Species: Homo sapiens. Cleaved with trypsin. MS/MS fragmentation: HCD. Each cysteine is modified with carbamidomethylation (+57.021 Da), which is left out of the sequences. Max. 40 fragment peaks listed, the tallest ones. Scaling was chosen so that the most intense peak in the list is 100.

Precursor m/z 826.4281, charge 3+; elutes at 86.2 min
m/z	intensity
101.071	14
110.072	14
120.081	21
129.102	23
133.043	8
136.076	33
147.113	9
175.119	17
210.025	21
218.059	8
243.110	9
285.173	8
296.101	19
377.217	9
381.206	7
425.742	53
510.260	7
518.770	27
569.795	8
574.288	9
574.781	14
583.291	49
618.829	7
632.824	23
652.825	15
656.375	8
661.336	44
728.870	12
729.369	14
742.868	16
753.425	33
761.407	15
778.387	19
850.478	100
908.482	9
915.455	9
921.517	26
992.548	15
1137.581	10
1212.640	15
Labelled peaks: [(175.119, "y1"), (285.173, "y5++"), (656.375, "y6"), (753.425, "y7"), (377.217, "y7++"), (850.478, "y8"), (425.742, "y8++"), (921.517, "y9"), (992.548, "y10"), (1212.640, "y12"), (761.407, "b6"), (381.206, "b6++"), (908.482, "b7"), (518.770, "b8++"), (583.291, "b9++"), (632.824, "b10++"), (661.336, "b11++"), (742.868, "b12++"), (778.387, "b13++"), (569.795, "y11-NH3++"), (510.260, "b8-NH3++"), (574.288, "b9-H2O++"), (574.781, "b9-NH3++"), (652.825, "b11-NH3++"), (101.071, "a1"), (110.072, "H immonium"), (120.081, "F immonium"), (136.076, "Y immonium")]
What it could be:
1. QLRPEHFQEVGYAAPPSPPLSR isolated at M+1 (90%)
Chemical formula: C112H170N32O32 | Bonds covered: 13 of 21 | Protein: Extracellular matrix protein 1 (ECM1, Q16610) | Taxon: Homo sapiens | Measured neutral mass: 2476.262 Da (M+1 peak)